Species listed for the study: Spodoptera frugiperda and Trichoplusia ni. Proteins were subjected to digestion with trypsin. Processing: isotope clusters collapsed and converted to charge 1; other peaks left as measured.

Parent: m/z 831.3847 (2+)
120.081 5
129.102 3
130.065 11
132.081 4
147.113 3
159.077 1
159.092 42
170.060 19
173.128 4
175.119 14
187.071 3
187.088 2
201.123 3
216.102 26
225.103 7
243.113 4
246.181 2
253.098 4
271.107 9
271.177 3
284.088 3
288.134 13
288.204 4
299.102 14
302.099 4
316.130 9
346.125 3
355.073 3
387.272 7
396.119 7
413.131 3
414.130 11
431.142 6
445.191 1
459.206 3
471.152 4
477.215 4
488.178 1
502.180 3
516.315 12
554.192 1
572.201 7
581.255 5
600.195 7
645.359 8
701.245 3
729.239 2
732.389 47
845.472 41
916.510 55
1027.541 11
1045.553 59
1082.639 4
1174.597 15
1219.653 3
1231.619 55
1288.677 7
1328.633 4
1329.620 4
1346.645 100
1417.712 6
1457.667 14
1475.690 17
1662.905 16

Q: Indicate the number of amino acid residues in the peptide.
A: 14 residues.

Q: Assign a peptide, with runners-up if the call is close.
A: WEDGEEALSEEVLR, almost certain, 99%

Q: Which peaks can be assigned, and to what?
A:
159.077 → internal GE-CO
159.092 → imm. W
173.128 → internal LS-CO
175.119 → y1
187.071 → internal GE
201.123 → internal LS
271.177 → y2-NH3
284.088 → internal EDG-H2O
288.134 → a2
288.204 → y2
302.099 → internal EDG
316.130 → b2
346.125 → internal SEE
387.272 → y3
431.142 → internal EDGE
445.191 → internal SEEV
459.206 → internal LSEE
488.178 → b4
516.315 → y4
645.359 → y5
732.389 → y6
845.472 → y7
916.510 → y8
1027.541 → y9-H2O
1045.553 → y9
1174.597 → y10
1231.619 → y11
1328.633 → y12-H2O
1329.620 → y12-NH3
1346.645 → y12
1457.667 → y13-H2O
1475.690 → y13

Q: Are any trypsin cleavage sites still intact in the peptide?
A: Missed sites: 0.